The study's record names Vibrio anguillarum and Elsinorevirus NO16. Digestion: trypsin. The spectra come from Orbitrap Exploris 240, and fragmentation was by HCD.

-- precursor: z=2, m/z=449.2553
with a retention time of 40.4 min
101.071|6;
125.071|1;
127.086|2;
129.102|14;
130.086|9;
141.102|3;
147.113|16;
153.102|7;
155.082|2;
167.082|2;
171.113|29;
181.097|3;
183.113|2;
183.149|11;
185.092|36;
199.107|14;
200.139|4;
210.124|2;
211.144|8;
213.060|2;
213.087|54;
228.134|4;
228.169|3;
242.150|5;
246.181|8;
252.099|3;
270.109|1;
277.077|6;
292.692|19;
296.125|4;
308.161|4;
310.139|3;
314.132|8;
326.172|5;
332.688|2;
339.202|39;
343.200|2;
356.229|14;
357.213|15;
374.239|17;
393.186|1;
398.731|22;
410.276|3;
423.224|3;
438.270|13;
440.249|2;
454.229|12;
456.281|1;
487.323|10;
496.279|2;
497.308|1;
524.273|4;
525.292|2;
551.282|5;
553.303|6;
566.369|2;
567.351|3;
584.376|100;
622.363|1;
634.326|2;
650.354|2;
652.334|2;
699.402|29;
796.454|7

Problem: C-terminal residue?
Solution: K, that is, lysine.

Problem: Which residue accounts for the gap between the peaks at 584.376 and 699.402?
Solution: The observed gap, 115.026, agrees with the residue mass of aspartate (D), 115.027.

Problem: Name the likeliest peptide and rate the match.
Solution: TPDPIQVK
Confidence in the match: firm, 99%
Could also be: n/a

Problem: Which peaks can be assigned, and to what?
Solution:
ion	m/z
immonium Q	101.071
y1-H2O+	129.102
y1-NH3+	130.086
y1+	147.113
a2+	171.113
b2-H2O+	181.097
internal PI-CO	183.149
internal PD-CO	185.092
b2+	199.107
internal QV-CO	200.139
internal PI	211.144
internal PD	213.087
internal QV	228.134
y2-H2O+	228.169
internal IQ	242.150
y2+	246.181
y5++	292.692
b3-H2O+	296.125
internal PDP	310.139
b3+	314.132
internal DPI	326.172
internal PIQ	339.202
y3-H2O+	356.229
y3-NH3+	357.213
y3+	374.239
y7++	398.731
internal PDPI	423.224
internal PIQV	438.270
parent-H2O++	440.249
internal DPIQ	454.229
y4+	487.323
a5+	496.279
b5+	524.273
internal PDPIQ	551.282
y5-NH3+	567.351
y5+	584.376
internal PDPIQV	650.354
b6+	652.334
y6+	699.402
y7+	796.454